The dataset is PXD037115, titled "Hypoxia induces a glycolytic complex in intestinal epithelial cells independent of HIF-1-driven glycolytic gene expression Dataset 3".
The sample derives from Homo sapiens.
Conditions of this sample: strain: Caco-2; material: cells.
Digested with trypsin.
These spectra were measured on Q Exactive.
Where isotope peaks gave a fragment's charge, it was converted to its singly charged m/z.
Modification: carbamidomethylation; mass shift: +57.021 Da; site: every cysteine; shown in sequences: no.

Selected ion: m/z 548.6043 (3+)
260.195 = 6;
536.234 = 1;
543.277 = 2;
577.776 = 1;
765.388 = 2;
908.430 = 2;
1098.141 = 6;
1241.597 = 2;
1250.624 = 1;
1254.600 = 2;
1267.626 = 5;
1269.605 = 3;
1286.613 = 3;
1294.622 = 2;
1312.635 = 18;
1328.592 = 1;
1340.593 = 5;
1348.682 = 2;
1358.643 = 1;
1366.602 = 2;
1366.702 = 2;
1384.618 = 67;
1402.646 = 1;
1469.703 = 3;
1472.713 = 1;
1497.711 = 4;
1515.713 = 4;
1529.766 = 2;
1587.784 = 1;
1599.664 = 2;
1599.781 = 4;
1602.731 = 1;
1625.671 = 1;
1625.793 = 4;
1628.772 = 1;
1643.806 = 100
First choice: GGYVLHIGTIYGDLK and a calcium ion in place of two protons (+37.947 Da), position not fixed by the fragments
P(correct): 0.35
Neutral mass: 1642.791 Da
Assigned peaks:
260.195 = 6 [y2];
536.234 = 1 [?];
543.277 = 2 [?];
577.776 = 1 [y10^2];
765.388 = 2 [y13^2];
908.430 = 2 [?];
1098.141 = 6 [?];
1241.597 = 2 [?];
1250.624 = 1 [y11-NH3];
1254.600 = 2 [?];
1267.626 = 5 [y11];
1269.605 = 3 [?];
1286.613 = 3 [?];
1294.622 = 2 [?];
1312.635 = 18 [?];
1328.592 = 1 [?];
1340.593 = 5 [?];
1348.682 = 2 [y12-H2O];
1358.643 = 1 [?];
1366.602 = 2 [b13-H2O];
1366.702 = 2 [y12];
1384.618 = 67 [b13];
1402.646 = 1 [?];
1469.703 = 3 [a14];
1472.713 = 1 [?];
1497.711 = 4 [b14];
1515.713 = 4 [?];
1529.766 = 2 [y13];
1587.784 = 1 [?];
1599.664 = 2 [?];
1599.781 = 4 [?];
1602.731 = 1 [?];
1625.671 = 1 [?];
1625.793 = 4 [?];
1628.772 = 1 [?];
1643.806 = 100 [precursor]